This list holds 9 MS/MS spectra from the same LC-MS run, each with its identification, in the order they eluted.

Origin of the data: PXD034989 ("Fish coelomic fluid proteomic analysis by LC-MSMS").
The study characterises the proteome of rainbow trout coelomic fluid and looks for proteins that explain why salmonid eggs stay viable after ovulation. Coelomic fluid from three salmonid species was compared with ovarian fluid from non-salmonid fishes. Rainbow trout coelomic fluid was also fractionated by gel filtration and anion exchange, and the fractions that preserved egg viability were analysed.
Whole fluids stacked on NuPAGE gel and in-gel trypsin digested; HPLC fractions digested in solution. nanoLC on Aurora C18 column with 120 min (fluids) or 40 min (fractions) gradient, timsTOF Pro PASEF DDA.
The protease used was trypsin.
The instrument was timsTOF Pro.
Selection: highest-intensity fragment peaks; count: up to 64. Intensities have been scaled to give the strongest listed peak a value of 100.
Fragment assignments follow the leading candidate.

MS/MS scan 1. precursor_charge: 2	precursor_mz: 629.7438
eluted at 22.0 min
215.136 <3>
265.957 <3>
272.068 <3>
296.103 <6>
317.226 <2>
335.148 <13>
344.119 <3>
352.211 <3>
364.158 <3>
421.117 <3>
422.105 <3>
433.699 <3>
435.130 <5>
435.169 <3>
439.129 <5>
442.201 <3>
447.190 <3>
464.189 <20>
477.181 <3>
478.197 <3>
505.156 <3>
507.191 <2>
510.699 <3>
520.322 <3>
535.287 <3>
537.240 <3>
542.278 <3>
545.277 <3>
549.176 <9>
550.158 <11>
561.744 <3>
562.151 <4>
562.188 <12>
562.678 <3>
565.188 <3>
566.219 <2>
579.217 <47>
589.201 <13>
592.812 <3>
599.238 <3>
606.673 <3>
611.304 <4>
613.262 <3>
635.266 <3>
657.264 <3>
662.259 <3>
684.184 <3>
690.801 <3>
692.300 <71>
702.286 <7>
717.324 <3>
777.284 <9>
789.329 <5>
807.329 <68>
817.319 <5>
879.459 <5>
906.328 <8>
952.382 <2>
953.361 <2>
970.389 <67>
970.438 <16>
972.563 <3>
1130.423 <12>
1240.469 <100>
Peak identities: 272.068 is b2-17; 335.148 is y2; 435.130 is b3-17; 439.129 is internal C(cam)YD; 464.189 is y3; 477.181 is y7-17^2+; 549.176 is b4-18; 550.158 is b4-17; 562.188 is y4-17; 579.217 is y4; 662.259 is b5-18; 692.300 is y5; 777.284 is b6-18; 807.329 is y6; 906.328 is b7-18; 952.382 is y7-18; 953.361 is y7-17; 970.389 is y7; 1130.423 is y8
Assignment: QC(cam)YDIDEC(cam)R, confident
Chemical formula: C49H75N15O20S2 | Theoretical neutral mass: 1257.4754 Da | Cleavages seen: 7 of 8 | Neutral mass: 1257.473 Da | Residues whose order the peaks leave open: C8-R9

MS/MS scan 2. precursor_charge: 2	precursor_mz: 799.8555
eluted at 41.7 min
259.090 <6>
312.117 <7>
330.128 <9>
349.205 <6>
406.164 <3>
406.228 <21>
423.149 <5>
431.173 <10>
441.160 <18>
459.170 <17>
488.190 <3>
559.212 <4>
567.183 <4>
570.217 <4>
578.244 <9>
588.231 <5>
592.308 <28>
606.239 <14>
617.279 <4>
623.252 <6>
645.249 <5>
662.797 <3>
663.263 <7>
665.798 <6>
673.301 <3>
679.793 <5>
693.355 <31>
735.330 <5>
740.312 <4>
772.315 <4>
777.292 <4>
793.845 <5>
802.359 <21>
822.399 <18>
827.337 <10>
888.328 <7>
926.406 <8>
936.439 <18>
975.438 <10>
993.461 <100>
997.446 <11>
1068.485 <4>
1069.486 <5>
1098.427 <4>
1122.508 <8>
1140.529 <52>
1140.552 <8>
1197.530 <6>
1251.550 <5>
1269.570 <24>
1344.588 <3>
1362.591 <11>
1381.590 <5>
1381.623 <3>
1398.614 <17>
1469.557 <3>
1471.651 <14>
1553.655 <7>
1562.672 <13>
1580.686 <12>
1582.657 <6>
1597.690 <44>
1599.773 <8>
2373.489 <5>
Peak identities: 259.090 is internal EE; 312.117 is b3-18; 330.128 is b3; 349.205 is y3; 406.228 is y4; 431.173 is a4; 441.160 is b4-18; 459.170 is b4; 578.244 is a5; 588.231 is b5-18; 592.308 is y5; 606.239 is b5; 645.249 is b6-18; 663.263 is b6; 693.355 is y6; 735.330 is y13^2+; 822.399 is y7; 888.328 is b8-18; 936.439 is y8; 993.461 is y9; 1140.529 is y10; 1251.550 is y11-18; 1269.570 is y11; 1381.590 is y12-17; 1398.614 is y12
Assignment: EAEEFGNETWGTTK, confident
Chemical formula: C69H99N17O27 | Theoretical neutral mass: 1597.6896 Da | Cleavages seen: 11 of 13 | Neutral mass: 1597.696 Da | Residues whose order the peaks leave open: T12-K14

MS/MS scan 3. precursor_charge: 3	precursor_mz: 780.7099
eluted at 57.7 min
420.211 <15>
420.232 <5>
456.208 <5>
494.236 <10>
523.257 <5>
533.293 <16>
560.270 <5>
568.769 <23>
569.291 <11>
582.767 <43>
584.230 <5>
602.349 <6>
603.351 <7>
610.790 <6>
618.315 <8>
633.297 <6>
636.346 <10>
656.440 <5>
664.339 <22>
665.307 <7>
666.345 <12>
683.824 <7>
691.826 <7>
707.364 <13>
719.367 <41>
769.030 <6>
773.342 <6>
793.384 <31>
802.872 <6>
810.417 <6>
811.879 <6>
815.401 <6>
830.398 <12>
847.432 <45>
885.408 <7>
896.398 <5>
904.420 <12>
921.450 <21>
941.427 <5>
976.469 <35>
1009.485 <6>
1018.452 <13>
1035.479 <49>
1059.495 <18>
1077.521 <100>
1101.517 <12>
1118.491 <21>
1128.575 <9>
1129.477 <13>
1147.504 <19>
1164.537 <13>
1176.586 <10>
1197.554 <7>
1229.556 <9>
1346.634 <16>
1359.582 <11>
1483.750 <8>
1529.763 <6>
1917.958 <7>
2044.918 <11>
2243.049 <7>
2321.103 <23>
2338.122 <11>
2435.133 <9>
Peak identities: 420.211 is y4; 494.236 is internal EHNI; 533.293 is y5; 582.767 is b10^2+; 636.346 is a6; 664.339 is b6; 719.367 is y6; 793.384 is b7; 802.872 is b14-17^2+; 830.398 is y7-17; 847.432 is y7; 904.420 is b15^2+; 921.450 is b8; 976.469 is y8; 1009.485 is b17-18^2+; 1018.452 is b17^2+; 1035.479 is b9; 1059.495 is y9-18; 1077.521 is y9; 1147.504 is b10-17; 1164.537 is b10; 1176.586 is y10; 1346.634 is b12-18
Assignment: LGEHNIEQNEVTEQWIDSAK, confident
Chemical formula: C100H154N28O37 | Theoretical neutral mass: 2339.1030 Da | Cleavages seen: 12 of 19 | Neutral mass: 2339.108 Da | Residues whose order the peaks leave open: L1-I6, S18-K20

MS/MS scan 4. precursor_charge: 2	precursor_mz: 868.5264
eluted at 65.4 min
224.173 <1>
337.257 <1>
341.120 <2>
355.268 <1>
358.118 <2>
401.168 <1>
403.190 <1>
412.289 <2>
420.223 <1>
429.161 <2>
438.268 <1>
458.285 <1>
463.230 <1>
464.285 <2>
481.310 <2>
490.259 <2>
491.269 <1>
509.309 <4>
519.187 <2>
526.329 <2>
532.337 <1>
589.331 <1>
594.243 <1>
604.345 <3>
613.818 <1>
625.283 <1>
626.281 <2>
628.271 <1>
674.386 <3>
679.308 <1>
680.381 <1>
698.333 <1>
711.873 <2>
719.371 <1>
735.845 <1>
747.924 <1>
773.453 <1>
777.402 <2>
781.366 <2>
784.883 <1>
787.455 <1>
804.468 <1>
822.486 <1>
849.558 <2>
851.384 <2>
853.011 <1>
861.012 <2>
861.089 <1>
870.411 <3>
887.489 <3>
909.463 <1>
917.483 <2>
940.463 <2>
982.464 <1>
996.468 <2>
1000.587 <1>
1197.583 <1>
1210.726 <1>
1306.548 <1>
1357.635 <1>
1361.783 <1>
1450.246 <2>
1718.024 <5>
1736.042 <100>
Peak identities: 224.173 is b2-18; 337.257 is b3-18; 355.268 is b3; 412.289 is b4; 490.259 is y5; 509.309 is b5-17; 526.329 is b5; 674.386 is y7; 747.924 is y15^2+; 773.453 is y8; 804.468 is y16^2+; 849.558 is b8; 887.489 is y9; 1000.587 is y10; 1210.726 is y12; 1736.042 is p
Assignment: KLIGNPIINVALTGQGK, probable
Chemical formula: C78H138N22O22 | Theoretical neutral mass: 1735.0356 Da | Cleavages seen: 10 of 16 | Neutral mass: 1735.038 Da | Residues whose order the peaks leave open: P6-I7, A11-L12, T13-K17

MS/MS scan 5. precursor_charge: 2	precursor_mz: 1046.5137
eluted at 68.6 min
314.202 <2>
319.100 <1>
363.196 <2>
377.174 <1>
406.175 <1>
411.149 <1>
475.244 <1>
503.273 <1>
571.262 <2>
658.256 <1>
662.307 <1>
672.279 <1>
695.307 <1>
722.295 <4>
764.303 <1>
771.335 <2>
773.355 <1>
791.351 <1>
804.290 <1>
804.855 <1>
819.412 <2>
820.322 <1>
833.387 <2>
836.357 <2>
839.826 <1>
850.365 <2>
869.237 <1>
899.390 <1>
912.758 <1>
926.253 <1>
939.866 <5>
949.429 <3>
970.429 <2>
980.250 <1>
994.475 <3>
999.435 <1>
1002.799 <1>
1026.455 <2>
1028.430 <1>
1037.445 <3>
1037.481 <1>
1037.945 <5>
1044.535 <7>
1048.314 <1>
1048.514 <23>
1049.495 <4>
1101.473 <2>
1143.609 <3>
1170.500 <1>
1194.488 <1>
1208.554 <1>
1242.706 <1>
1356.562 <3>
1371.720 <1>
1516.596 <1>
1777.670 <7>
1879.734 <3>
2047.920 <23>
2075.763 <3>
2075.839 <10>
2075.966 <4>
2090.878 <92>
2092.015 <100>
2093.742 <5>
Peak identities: 503.273 is y4; 722.295 is b6; 819.412 is y7; 850.365 is b7; 949.429 is b8; 994.475 is y17-17^2+; 1044.535 is y9; 1048.514 is b9; 1143.609 is y10; 2092.015 is p
Assignment: SPMFC(cam)VQVVPQQSTLENK, probable
Chemical formula: C90H146N24O29S2 | Theoretical neutral mass: 2091.0129 Da | Cleavages seen: 6 of 17 | Neutral mass: 2091.013 Da | Residues whose order the peaks leave open: S1-V6, P10-Q11, Q12-T14, L15-K18

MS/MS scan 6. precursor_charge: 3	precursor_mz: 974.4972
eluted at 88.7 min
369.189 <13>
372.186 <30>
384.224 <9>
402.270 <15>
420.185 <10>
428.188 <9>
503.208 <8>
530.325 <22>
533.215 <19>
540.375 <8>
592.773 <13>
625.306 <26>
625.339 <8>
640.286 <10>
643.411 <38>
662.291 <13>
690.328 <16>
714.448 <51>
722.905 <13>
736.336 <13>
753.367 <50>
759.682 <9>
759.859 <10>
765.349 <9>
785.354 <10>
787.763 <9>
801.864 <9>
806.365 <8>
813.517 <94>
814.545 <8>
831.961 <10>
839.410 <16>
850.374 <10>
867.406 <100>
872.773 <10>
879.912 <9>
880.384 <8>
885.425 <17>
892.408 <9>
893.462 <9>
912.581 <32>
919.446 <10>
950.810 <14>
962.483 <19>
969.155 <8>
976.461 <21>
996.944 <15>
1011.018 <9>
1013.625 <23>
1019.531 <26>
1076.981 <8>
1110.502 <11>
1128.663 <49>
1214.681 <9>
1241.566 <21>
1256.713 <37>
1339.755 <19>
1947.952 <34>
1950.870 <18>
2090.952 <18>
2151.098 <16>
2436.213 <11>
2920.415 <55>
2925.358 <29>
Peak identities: 384.224 is internal ALQA; 402.270 is y4; 530.325 is y5; 643.411 is y6; 714.448 is y7; 722.905 is y14^2+; 813.517 is y8; 912.581 is y9; 1013.625 is y10; 1128.663 is y11; 1256.713 is y12; 1339.755 is y13-18; 2090.952 is b19-18
Assignment: WLAQQQNPYGGFSSTQDTVVALQALAK, probable
Chemical formula: C131H201N35O41 | Theoretical neutral mass: 2920.4719 Da | Cleavages seen: 10 of 26 | Neutral mass: 2920.470 Da | Residues whose order the peaks leave open: W1-S13, S14-T15, A24-K27

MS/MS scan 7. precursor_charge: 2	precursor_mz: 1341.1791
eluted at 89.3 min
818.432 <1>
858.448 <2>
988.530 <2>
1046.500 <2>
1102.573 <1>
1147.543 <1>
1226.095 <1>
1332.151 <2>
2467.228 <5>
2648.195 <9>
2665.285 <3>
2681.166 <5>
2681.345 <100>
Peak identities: 818.432 is b7; 988.530 is b9; 1046.500 is y10; 1102.573 is b10; 1147.543 is y11; 1332.151 is p-18^2+; 2467.228 is y23; 2681.345 is p
Assignment: LTPLTEYGINVFSVTGGETSEEPLK, probable
Chemical formula: C120H189N27O42 | Theoretical neutral mass: 2680.3483 Da | Cleavages seen: 6 of 24 | Neutral mass: 2680.344 Da | Residues whose order the peaks leave open: L1-T2, P3-Y7, G8-I9, V11-V14, G16-K25

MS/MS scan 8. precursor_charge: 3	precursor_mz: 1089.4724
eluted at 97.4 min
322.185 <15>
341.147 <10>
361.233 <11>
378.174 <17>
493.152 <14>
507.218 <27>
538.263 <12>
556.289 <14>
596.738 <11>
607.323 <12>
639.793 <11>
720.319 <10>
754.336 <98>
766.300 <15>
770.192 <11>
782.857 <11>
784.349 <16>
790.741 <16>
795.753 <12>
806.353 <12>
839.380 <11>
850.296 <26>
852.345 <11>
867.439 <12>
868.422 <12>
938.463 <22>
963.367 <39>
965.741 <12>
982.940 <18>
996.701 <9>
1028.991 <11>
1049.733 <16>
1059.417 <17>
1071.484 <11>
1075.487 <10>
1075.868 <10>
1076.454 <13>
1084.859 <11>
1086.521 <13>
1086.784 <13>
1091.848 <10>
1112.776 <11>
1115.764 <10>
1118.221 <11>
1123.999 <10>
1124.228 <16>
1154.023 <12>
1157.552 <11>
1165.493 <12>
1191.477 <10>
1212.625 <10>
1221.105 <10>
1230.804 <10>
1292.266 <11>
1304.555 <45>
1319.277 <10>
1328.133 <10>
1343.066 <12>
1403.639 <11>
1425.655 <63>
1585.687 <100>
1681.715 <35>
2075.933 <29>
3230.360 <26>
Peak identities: 322.185 is y2; 341.147 is internal PEN; 493.152 is b4; 538.263 is y4; 754.336 is y6; 784.349 is y13-18^2+; 850.296 is b7; 938.463 is y8; 963.367 is b8; 1059.417 is b9-17; 1076.454 is b9; 1191.477 is b10; 1304.555 is b11; 1425.655 is y12; 1585.687 is y13; 1681.715 is b14; 2075.933 is y17
Assignment: DDFDQDNILDIYDVC(cam)PENFAISETDFR, probable
Chemical formula: C142H204N34O53S | Theoretical neutral mass: 3265.4034 Da | Cleavages seen: 12 of 26 | Neutral mass: 3265.395 Da | Residues whose order the peaks leave open: D1-D4, Q5-N7, Y12-V14, P16-F19, A20-I21, S22-E23, T24-D25, F26-R27

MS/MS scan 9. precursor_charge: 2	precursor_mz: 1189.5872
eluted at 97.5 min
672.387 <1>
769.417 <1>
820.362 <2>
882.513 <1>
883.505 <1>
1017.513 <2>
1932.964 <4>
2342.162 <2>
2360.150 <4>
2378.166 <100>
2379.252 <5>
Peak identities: 769.417 is b7; 820.362 is y7; 1017.513 is y18^2+; 1932.964 is y17; 2378.166 is p
Assignment: WASTPLLLEASEFLAEESQEK, probable
Chemical formula: C107H164N24O37 | Theoretical neutral mass: 2377.1689 Da | Cleavages seen: 4 of 20 | Neutral mass: 2377.160 Da | Residues whose order the peaks leave open: W1-S3, P5-L7, L8-L14, A15-K21